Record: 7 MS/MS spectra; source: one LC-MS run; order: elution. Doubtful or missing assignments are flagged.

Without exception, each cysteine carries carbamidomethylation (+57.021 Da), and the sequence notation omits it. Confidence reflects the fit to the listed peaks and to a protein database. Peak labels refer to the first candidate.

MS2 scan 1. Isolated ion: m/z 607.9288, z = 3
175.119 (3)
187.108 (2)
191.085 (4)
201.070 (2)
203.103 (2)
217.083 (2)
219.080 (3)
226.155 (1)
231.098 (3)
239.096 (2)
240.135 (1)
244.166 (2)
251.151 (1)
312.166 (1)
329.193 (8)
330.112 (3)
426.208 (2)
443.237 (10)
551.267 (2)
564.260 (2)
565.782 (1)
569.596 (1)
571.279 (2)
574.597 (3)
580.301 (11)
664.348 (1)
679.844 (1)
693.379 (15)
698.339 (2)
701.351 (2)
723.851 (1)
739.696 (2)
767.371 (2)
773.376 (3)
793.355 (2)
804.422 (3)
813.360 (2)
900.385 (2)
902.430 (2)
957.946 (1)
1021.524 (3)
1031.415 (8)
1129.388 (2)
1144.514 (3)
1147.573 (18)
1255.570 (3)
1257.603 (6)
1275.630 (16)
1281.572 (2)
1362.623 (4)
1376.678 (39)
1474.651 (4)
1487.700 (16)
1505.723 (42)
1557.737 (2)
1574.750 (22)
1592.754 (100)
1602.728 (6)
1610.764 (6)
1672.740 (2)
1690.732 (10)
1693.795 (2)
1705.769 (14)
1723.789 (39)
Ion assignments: y1 175.119, a2 191.085, b2-H2O 201.070, int. ET-CO 203.103, int. SE 217.083, b2 219.080, int. ET 231.098, int. IH 251.151, y3-NH3 312.166, y3 329.193, b3-H2O 330.112, y4-NH3 426.208, y4 443.237, y5 580.301, y6 693.379, y14-H2O²⁺ 793.355, y9 1021.524, b10-H3PO4 1031.415, b11-H3PO4 1144.514, y11-H3PO4 1147.573, y12-H3PO4 1275.630, b12-H3PO4 1281.572, y13-H3PO4 1376.678, y13 1474.651, y14-H3PO4 1505.723, y15-H3PO4 1592.754, y15 1690.732
Top candidate: MSETQGS(ph)RGDIHNPGR (65%) or MSET(ph)QGSRGDIHNPGR (35%)
These differ only in where the modification sits.

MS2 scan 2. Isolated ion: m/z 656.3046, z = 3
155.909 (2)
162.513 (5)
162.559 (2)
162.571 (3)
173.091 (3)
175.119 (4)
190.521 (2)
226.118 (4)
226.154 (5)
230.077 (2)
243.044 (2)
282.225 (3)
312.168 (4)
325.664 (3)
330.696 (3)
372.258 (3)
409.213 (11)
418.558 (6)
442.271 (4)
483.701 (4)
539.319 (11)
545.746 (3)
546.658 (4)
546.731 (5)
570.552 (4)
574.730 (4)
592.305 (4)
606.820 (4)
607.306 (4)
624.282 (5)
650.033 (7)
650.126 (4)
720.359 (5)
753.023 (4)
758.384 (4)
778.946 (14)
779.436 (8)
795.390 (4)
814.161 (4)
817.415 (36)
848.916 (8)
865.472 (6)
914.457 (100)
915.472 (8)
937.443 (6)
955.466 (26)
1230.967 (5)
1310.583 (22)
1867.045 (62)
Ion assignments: b2 173.091, y1 175.119, int. PQ 226.118, y7²⁺ 409.213, y5 592.305, b11²⁺ 624.282, y6 720.359, b7 758.384, y7 817.415, y15-H3PO4²⁺ 848.916, y8 914.457, b9-H3PO4 955.466
Top candidate: TASLDRNQS(ph)PPQSQTTR (50%) or TAS(ph)LDRNQSPPQSQTTR (40%)
These differ only in where the modification sits.

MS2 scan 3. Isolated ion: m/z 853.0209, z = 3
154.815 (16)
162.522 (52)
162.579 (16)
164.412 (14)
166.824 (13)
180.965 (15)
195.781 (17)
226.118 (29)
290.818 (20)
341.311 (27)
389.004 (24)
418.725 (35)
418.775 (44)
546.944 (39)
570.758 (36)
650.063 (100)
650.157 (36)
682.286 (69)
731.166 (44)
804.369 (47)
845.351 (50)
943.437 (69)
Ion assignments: b10-H2O²⁺ 570.758, y5 682.286, y6 845.351, b8 943.437
Top candidate: KVAEQEEEQSQGS(ph)TTYSDWM(ox)K (25%) or KVAEQEEEQS(ph)QGSTTYSDWM(ox)K (25%) or KVAEQEEEQSQGST(ph)TYSDWM(ox)K (5%) or none of these (45%)
These differ only in where the modification sits.

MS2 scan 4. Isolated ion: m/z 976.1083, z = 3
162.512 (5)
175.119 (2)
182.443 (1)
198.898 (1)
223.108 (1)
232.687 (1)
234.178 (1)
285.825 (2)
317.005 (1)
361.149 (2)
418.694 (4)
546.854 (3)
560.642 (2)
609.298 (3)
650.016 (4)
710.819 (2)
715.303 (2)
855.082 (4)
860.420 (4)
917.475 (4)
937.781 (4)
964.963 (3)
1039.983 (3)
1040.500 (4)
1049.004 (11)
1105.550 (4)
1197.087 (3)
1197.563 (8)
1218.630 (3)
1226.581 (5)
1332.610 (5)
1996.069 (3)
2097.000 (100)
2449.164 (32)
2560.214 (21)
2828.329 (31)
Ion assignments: y1 175.119, b3-H3PO4 361.149, y12²⁺ 609.298, y10 917.475, y19²⁺ 964.963, y21-H2O²⁺ 1039.983, y21-NH3²⁺ 1040.500, y21²⁺ 1049.004, y22²⁺ 1105.550, y25-H2O²⁺ 1197.087, y25-NH3²⁺ 1197.563, y13 1332.610, y21 2097.000
Top candidate: YS(ph)QGGGSLPAGSTTHLDHYGNTGTGGVVR (55%) or YSQGGGS(ph)LPAGSTTHLDHYGNTGTGGVVR (35%)
These differ only in where the modification sits.

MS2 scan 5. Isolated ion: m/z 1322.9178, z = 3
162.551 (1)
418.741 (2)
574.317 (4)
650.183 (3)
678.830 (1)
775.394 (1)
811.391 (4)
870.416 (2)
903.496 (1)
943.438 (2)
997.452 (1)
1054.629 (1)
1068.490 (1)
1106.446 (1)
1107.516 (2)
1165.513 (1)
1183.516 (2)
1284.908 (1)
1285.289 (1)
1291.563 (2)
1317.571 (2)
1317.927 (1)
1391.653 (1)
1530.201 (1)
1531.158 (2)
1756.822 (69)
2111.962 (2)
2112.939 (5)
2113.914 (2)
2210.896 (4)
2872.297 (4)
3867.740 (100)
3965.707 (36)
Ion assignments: y5 574.317, y7 775.394, b7-H3PO4 811.391, y16-NH3²⁺ 870.416, y8 903.496, y17²⁺ 943.438, b9-H3PO4 997.452, b10-H3PO4 1068.490, y20²⁺ 1107.516, y16 1756.822, b20-H3PO4 2112.939, b20 2210.896, y27 2872.297
Top candidate: S(ph)LDRLEDADASTNVADQAEEPPTADEQDKSNPQTTK (90%)
Elemental formula: C157H253N46O72P; Error: +0.7 ppm; Share of listed intensity explained: 38%

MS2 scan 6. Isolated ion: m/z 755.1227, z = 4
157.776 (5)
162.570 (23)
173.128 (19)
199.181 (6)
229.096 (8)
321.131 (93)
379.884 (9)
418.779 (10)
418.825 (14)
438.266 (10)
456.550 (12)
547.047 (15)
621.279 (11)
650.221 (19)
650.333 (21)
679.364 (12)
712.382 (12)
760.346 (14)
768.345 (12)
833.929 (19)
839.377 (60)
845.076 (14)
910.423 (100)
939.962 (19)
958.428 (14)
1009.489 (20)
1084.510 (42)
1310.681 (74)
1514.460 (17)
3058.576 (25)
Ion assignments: b6 621.279, y12²⁺ 712.382, b7 768.345, y14²⁺ 833.929, b8 839.377, b9 910.423, b10 1009.489, y9 1084.510, y11 1310.681
Top candidate: (pyro)-QFAGPHFAAVNNNNEIIITDFHNHSVK (90%)
Elemental formula: C136H197N39O40; Error: +1.2 ppm; Share of listed intensity explained: 48%

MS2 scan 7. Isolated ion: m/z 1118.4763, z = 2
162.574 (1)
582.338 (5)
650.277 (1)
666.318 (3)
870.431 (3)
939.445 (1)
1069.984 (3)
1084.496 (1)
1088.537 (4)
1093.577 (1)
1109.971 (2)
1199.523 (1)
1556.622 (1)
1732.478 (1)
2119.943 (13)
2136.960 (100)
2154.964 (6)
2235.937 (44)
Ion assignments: y4 582.338, b7 870.431, b8-H3PO4 939.445, y8 1084.496, precursor-NH3²⁺ 1109.971, y9 1199.523, b13-H3PO4 1556.622, precursor 2235.937
Top candidate: RNLLEEDS(ph)DEEEDFFLR (90%)
Elemental formula: C92H139N24O39P; Error: +0.5 ppm; Share of listed intensity explained: 31%

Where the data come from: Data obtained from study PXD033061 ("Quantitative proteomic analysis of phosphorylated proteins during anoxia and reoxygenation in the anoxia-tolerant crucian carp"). Sample: Carassius carassius. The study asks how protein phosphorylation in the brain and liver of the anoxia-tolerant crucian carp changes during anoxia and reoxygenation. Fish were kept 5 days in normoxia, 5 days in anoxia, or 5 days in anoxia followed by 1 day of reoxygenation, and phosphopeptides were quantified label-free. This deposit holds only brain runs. Recorded for this sample: material: brain; extract: phosphopeptides (TiO2 enrichment). The sample was digested using trypsin. Instrument | Q Exactive.